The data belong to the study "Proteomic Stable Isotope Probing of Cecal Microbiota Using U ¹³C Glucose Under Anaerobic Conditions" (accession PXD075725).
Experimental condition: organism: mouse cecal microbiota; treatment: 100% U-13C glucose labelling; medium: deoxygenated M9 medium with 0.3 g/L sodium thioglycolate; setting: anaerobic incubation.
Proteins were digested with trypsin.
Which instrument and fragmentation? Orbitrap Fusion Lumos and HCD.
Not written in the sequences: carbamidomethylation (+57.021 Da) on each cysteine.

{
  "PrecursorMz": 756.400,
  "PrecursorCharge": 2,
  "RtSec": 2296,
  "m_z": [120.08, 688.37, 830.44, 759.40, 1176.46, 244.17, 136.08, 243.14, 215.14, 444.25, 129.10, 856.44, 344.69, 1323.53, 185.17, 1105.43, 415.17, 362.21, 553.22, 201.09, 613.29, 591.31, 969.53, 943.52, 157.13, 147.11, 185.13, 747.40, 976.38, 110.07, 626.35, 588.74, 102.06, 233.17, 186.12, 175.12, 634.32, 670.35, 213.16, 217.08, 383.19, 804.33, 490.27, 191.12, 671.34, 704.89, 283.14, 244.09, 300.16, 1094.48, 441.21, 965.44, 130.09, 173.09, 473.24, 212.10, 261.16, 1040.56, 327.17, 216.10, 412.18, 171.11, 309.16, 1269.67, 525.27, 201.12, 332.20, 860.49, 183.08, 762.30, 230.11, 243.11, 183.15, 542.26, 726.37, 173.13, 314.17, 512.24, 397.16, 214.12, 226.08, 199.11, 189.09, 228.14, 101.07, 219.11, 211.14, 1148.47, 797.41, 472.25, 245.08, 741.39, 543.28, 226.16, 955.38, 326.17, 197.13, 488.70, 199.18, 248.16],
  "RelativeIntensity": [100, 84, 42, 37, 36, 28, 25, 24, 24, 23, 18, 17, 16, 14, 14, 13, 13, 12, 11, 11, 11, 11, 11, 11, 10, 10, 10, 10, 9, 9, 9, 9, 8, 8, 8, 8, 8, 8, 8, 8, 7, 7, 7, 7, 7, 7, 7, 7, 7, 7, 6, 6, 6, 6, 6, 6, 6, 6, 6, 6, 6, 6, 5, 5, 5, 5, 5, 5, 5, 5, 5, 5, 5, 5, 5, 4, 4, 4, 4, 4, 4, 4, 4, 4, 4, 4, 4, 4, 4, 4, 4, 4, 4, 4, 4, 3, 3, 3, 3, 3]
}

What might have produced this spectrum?
1. IEAGTAITEGPLDPK	0.99

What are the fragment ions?
* 244.17 = y2
* 243.14 = b2
* 215.14 = a2
* 129.10 = y1-H2O
* 856.44 = y8
* 591.31 = y12-NH3^2
* 969.53 = y9
* 147.11 = y1
* 747.40 = prec-H2O^2
* 626.35 = y6
* 102.06 = immonium E
* 130.09 = y1-NH3
* 1040.56 = y10
* 1269.67 = y13
* 525.27 = b6-H2O
* 314.17 = b3
* 543.28 = b6
* 226.16 = y2-H2O

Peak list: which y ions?
y1, y2, y6, y8, y9, y10 and y13.

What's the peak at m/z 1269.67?
The m/z 1269.67 peak is y13, meaning the last 13 residues (AGTAITEGPLDPK), charge 1+.

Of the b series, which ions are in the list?
b2, b3 and b6.

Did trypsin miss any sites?
None.